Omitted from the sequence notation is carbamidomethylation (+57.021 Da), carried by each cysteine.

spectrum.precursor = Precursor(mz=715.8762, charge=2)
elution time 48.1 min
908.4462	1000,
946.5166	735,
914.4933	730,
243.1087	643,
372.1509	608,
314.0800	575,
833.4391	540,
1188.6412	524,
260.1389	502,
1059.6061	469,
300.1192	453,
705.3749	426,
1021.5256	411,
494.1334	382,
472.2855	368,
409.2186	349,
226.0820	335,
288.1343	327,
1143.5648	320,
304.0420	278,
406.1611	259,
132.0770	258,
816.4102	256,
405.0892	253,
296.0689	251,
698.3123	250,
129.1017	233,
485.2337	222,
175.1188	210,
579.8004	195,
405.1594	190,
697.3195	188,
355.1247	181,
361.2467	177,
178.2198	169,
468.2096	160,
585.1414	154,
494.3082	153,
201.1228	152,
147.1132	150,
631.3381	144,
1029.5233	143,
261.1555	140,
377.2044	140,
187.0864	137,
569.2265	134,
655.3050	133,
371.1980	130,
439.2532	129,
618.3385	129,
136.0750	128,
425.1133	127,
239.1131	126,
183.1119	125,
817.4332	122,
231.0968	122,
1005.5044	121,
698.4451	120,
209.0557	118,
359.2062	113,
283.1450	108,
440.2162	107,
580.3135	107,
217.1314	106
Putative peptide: NQELLQSQLTEK (confidence 99%)
Modified residues: none
Calculated monoisotopic mass: 1429.7413 Da
Mass error: -2.4 ppm
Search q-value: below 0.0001
Protein match: General vesicular transport factor p115 (USO1, O60763)
Location: 745-756
Matched peaks:
| m/z | ion |
|---|---|
| 147.1132 | y1 |
| 377.2044 | y3 |
| 618.3385 | y5 |
| 705.3749 | y6 |
| 833.4391 | y7 |
| 946.5166 | y8 |
| 1059.6061 | y9 |
| 1188.6412 | y10 |
| 243.1087 | b2 |
| 372.1509 | b3 |
| 485.2337 | b4 |
| 129.1017 | y1-18 |
| 472.2855 | y4-18 |
| 816.4102 | y7-17 |
| 226.0820 | b2-17 |
| 355.1247 | b3-17 |
| 468.2096 | b4-17 |
| 580.3135 | b5-18 |
Probably co-isolated: GITHIGYTDLPSR, 2+, precursor 715.37. Ions: y1 175.1188, y3 359.2062, b4 409.2186, y8 908.4462, y9 1021.5256

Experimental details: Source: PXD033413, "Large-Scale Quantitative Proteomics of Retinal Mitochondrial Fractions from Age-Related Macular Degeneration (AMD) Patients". The sample was prepared from Homo sapiens. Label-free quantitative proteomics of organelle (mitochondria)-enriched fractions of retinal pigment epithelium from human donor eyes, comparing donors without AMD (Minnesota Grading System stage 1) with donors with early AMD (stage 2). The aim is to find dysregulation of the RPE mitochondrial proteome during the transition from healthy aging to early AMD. Digestion was done with trypsin. Mass spectrometer: Orbitrap Fusion Lumos.